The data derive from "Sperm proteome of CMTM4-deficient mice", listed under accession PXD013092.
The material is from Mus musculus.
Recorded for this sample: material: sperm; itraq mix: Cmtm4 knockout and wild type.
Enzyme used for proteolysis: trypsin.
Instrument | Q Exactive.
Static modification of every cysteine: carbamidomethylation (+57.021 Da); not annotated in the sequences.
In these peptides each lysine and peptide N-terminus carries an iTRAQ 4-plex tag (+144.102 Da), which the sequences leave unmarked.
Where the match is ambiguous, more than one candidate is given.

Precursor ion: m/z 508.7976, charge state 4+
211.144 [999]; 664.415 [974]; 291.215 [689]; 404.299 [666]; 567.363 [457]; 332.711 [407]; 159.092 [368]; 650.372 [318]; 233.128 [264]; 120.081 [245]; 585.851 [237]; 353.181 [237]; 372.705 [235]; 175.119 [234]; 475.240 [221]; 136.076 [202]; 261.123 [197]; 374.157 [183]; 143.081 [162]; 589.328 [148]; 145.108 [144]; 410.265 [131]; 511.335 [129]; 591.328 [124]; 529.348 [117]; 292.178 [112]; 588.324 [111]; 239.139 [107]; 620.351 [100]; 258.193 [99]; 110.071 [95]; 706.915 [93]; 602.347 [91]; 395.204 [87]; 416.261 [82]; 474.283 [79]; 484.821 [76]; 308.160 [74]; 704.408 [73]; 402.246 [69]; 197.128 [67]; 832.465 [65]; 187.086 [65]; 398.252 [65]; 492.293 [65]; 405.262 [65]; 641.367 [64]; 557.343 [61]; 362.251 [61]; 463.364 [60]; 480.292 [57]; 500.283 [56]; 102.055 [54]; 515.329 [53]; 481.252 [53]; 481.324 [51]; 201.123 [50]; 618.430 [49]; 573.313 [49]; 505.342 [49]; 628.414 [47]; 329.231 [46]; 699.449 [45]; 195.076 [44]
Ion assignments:
- y1, 175.119
- y3, 402.246
- y4, 515.329
- y5, 628.414
- y6, 699.449
- y8²⁺, 484.821
- y10²⁺, 585.851
- y11²⁺, 650.372
- y12²⁺, 706.915
- b1, 292.178
- b2, 405.262
- b3, 492.293
- b4, 620.351
- y11-H2O²⁺, 641.367
- b3-H2O, 474.283
- b4-H2O, 602.347
- immonium E, 102.055
- immonium F, 120.081
- whole tag, 145.108
Hits:
1. FLSQIESDRLALLQVR, high
Modified residues: only the fixed ones
Chemical formula: C88[13C]3H154N25[15N]O26
Theoretical neutral mass: 2031.1599 Da
Precursor mass error: +0.7 ppm
Matched intensity: 20%
Backbone bonds with an ion: 12 of 15
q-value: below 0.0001
Order taken from the database: S7-D8, R9-L10, Q14-V15